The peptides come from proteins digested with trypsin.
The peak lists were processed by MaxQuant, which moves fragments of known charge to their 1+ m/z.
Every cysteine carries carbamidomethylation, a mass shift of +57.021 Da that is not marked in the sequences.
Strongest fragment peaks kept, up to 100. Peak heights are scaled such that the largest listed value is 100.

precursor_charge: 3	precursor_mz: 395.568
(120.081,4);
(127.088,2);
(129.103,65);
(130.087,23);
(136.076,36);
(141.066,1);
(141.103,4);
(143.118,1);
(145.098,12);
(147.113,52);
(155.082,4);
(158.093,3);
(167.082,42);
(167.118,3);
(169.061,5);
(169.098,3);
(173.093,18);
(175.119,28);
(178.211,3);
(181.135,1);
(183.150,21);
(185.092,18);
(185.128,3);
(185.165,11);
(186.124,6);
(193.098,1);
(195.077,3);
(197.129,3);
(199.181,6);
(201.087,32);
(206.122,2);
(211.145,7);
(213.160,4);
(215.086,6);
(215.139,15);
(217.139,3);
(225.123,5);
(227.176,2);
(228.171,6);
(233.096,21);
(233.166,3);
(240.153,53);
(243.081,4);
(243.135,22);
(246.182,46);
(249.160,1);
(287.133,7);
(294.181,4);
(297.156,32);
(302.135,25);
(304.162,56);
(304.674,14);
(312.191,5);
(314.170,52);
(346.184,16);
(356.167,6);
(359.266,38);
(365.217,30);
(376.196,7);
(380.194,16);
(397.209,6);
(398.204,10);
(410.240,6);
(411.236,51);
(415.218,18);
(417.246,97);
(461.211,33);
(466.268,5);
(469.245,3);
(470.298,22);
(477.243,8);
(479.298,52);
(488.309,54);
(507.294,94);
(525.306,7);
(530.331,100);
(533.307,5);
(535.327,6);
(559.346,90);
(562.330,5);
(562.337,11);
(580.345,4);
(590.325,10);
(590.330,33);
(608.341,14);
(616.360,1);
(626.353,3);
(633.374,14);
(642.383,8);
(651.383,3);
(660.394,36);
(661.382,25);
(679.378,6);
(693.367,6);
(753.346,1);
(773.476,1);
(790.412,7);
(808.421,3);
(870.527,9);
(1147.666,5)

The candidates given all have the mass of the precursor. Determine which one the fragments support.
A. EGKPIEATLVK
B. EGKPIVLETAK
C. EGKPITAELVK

(C)
Matched b and y ions by option: 7 for A, 5 for B and 10 for C.

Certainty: very strong
Marked peaks:
147.113,y1
246.182,y2
359.266,y3
488.309,y4
559.346,y5
660.394,y6
773.476,y7
870.527,y8
525.306,b5
626.353,b6
129.103,y1-H2O
130.087,y1-NH3
228.171,y2-H2O
470.298,y4-H2O
642.383,y6-H2O
169.061,b2-H2O
297.156,b3-H2O
507.294,b5-H2O
608.341,b6-H2O
304.674,b6-H2O 2+
679.378,b7-H2O
808.421,b8-H2O
294.181,int PIT-H2O
302.135,int TAE
312.191,int PIT
314.170,int AEL
415.218,int ITAE